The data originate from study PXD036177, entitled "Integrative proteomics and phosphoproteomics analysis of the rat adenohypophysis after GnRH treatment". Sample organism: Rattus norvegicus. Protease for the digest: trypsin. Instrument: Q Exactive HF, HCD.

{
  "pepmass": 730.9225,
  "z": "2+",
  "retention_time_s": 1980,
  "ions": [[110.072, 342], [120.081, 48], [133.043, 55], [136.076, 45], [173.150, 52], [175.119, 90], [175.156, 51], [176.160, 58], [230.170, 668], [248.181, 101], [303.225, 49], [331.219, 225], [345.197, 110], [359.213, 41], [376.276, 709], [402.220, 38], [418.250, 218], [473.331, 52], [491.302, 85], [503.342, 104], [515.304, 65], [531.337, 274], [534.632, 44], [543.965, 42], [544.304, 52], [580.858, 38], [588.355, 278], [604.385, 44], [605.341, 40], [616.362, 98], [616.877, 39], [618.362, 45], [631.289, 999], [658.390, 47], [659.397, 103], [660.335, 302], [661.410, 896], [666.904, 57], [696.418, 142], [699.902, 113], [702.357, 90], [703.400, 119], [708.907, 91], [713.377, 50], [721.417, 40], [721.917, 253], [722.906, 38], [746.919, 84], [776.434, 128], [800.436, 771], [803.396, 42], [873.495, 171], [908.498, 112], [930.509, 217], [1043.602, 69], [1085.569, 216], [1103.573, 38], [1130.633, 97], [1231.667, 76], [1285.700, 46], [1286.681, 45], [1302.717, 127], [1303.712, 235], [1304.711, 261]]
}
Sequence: [Acetyl]-DK[TMT6plex]AVDGLDK[TMT6plex] - 0.99
Mods: acetylation on the N-terminus, a TMT 6/10/11-plex tag on K2 and a TMT 6/10/11-plex tag on K9; Calculated monoisotopic mass: 1459.8288 Da; Precursor mass error: +1.1 ppm; Explained intensity: 37%; Bond coverage: 6 of 8; Species: Rattus norvegicus; Measured neutral mass: 1459.830 Da; Stretches of unproven order: D1-K2, A3-V4
Fragment ions:
376.276: y1
491.302: y2
604.385: y3
661.410: y4
776.434: y5
515.304: b2
800.436: b5
1085.569: b8
721.917: parent-H2O^2
230.170: cleaved tag